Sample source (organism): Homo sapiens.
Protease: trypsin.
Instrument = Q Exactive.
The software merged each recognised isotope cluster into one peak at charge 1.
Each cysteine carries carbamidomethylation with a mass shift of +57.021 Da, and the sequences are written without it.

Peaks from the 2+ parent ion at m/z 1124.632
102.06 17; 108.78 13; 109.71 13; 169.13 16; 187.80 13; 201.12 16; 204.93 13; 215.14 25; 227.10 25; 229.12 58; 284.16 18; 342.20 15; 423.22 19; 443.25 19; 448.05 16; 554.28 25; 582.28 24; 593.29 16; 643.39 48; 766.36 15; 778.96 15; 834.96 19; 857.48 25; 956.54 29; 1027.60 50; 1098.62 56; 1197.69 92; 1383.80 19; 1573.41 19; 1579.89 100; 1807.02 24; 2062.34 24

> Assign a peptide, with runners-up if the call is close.
VEITPEPVSVVAAVVDGAVVAAR
ID confidence: high, 99%

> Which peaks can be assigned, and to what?
y7 = 643.39, y9 = 857.48, y10 = 956.54, y11 = 1027.60, y12 = 1098.62, y13 = 1197.69, y15 = 1383.80, y17 = 1579.89, b2 = 229.12, b3 = 342.20, b4 = 443.25, a2 = 201.12, IT internal = 215.14, PE internal = 227.10, PVS internal = 284.16, PEPV internal = 423.22, imm. E = 102.06

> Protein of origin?
Myb-related transcription factor, partner of profilin (MYPOP, Q86VE0), residues 331 to 353.